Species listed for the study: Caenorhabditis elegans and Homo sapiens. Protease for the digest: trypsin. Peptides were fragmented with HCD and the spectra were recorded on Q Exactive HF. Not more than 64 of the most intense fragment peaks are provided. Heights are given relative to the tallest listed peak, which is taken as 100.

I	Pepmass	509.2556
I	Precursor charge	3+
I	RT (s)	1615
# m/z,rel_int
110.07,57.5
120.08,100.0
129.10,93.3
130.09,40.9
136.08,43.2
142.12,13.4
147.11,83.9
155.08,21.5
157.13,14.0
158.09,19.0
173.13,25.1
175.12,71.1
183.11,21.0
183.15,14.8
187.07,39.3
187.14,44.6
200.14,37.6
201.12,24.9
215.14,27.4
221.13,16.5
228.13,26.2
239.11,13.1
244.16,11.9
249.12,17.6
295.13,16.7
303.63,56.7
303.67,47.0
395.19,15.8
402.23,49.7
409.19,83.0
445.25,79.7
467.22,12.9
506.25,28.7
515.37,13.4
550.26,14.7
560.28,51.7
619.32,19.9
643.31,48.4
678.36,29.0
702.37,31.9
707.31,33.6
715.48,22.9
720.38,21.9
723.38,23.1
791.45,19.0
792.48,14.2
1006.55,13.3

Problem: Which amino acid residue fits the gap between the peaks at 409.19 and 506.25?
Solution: The gap equals 97.06 and corresponds to proline (P), which has a residue mass of 97.05.

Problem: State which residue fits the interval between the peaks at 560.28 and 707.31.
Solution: The distance between the peaks is 147.03, which fits the residue mass of methionine (M) with oxidation, 147.04.

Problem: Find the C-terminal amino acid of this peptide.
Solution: R (arginine).

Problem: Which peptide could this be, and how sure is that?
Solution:
#1 RHDPLTVM(ox)DGVNR 99%

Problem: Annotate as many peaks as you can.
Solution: {"175.12": "y1", "445.25": "y4", "560.28": "y5", "707.31": "y6", "409.19": "b3", "506.25": "b4", "720.38": "b6", "158.09": "y1-NH3", "643.31": "y6-CH4SO", "702.37": "b6-H2O", "110.07": "immonium H"}

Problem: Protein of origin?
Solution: E3 ubiquitin-protein ligase HERC2 (HERC2, O95714, Homo sapiens), residues 3651 to 3663.